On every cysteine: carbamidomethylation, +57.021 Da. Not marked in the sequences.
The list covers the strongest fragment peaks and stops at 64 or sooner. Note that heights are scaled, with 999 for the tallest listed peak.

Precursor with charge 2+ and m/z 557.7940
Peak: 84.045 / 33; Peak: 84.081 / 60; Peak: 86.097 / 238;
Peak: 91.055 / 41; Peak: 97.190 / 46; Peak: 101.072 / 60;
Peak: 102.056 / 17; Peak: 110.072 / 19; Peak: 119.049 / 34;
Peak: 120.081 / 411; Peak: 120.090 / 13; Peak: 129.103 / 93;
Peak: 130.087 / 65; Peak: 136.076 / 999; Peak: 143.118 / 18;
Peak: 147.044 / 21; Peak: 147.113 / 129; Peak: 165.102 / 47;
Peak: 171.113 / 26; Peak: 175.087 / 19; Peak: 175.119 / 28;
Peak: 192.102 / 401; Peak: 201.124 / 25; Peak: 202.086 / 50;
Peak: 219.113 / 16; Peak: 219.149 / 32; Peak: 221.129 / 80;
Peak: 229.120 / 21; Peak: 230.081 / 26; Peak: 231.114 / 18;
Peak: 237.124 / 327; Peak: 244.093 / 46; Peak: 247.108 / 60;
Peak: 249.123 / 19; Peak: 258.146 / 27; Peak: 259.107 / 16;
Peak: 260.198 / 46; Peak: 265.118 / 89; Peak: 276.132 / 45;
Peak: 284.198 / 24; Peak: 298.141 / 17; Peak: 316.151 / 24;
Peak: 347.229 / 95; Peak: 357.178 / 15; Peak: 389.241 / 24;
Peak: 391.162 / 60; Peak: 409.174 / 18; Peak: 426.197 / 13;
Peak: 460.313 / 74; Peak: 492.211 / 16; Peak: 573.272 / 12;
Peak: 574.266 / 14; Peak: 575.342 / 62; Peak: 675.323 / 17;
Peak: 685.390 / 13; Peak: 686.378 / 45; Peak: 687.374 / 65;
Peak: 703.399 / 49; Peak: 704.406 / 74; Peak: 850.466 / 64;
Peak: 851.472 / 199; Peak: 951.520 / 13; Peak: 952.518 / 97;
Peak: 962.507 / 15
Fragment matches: y(1) +K = 147.113; y(2) +L = 260.198; y(3) +S = 347.229; y(4) +L = 460.313; y(5) +D = 575.342; y(6) +Q = 703.399; y(7) +F = 850.466; y(8) +T = 951.520; b(2) +YT = 265.118; y(1)-H2O = 129.103; y(1)-NH3 = 130.087; y(6)-H2O = 685.390; y(6)-NH3 = 686.378; b(2)-H2O = 247.108; a(2) = 237.124; LS internal = 201.124; TF-CO internal = 221.129; DL internal = 229.120; TF-H2O internal = 231.114; QD internal = 244.093; TF internal = 249.123; FQ internal = 276.132; DLS-H2O internal = 298.141; DLS internal = 316.151; QDL internal = 357.178; FQD internal = 391.162; TFQD internal = 492.211; imm(Q-NH3) = 84.045; imm(K-NH3) = 84.081; imm(L/I) = 86.097; imm(Q) = 101.072; imm(F) = 120.081; imm(Y) = 136.076
Ranking:
- YTFQDLSLK: 0.99
PTMs: none | Formula: C52H79N11O16 | Mass error: +2.5 ppm | Backbone bonds with an ion: 8 of 8 | Residues whose order the peaks leave open: none

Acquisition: Recorded for this sample: material: dried whole insect powder. The protein sample was treated with trypsin for digestion. The mass spectrometer was Q Exactive HF.